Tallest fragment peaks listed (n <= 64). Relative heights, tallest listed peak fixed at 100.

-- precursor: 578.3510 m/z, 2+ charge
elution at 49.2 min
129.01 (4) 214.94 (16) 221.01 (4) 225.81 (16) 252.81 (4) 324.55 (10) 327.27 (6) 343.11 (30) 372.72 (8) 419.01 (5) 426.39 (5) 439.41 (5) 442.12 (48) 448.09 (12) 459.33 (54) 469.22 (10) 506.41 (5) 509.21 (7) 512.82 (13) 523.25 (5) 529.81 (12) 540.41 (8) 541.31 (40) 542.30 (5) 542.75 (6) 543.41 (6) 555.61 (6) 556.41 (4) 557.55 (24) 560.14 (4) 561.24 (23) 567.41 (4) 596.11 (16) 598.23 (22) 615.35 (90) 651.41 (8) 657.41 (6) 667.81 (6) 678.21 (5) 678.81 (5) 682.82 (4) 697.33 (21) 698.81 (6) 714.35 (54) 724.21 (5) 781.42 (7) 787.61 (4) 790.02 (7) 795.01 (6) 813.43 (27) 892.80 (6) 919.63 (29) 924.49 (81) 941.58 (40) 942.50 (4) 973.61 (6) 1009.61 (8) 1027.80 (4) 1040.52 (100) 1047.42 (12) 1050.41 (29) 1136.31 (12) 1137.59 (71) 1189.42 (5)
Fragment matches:
y4 459.33
y6 +GV 615.35
y7 +V 714.35
y8 +V 813.43
y9 +Q 941.58
y10 +V 1040.52
b2 +DV 214.94
b3 +Q 343.11
b4 +V 442.12
b5 +V 541.31
b6 +G 598.23
b7 +V 697.33
b10 +PSK 1009.61
y1-H2O 129.01
y5-H2O 540.41
y9-NH3 924.49
b5-H2O 523.25
b5 isotope 542.30
y9 isotope 942.50
Interpretation: DVQVVGVPSKK, probability 0.99
Modifications: none; Chemical formula: C51H90N14O16; Precursor mass error: +18.6 ppm; Matched intensity: 59%; Cleavages seen: 8 of 10; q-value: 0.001; Taxon: Desulfonema magnum; Order not fixed by the main ion series: P8-K10

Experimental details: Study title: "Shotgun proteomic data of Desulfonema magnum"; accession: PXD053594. The sample was taken from Desulfonema magnum str. Montpellier. Recorded for this sample: material: cells; medium: malate; extract: whole-cell lysate, in-solution tryptic digest (shotgun). The digestion used trypsin. Note that the instrument was Bruker Daltonics amaZon series. Fragment masses are of low resolution, good to about 0.5 m/z.